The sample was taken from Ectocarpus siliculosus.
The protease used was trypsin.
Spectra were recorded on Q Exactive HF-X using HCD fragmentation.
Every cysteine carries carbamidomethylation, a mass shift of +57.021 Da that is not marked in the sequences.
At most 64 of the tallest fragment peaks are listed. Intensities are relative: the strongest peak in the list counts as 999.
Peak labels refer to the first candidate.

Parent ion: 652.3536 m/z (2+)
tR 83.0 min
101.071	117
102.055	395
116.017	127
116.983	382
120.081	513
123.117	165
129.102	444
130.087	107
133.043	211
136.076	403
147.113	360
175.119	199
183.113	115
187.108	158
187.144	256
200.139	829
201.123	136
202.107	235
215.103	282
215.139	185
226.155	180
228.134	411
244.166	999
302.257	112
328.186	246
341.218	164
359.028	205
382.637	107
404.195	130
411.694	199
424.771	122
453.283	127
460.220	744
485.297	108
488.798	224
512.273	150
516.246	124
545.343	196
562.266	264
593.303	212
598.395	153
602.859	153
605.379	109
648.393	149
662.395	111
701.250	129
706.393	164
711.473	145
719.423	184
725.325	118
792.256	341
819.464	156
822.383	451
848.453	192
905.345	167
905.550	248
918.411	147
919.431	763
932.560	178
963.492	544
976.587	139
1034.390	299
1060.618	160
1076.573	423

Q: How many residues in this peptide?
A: 12 residues long.

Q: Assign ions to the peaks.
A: y1 +R 175.119 | y7 719.423 | y8 +E 848.453 | y9 +N[Deamidated] 963.492 | y10 +L 1076.573 | b2 +NL 228.134 | b3 +L 341.218 | a2 200.139 | E immonium 102.055 | F immonium 120.081

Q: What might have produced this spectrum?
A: NLLN[Deamidated]EAAIFAAR
How sure: 0.99
Alternatives: none

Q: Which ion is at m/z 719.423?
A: The ion at m/z 719.423 is y7, corresponding to the last 7 residues (AAIFAAR), charge 1+.

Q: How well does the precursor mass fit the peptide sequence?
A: A theoretical m/z of 652.3539 puts the error at -0.4 ppm.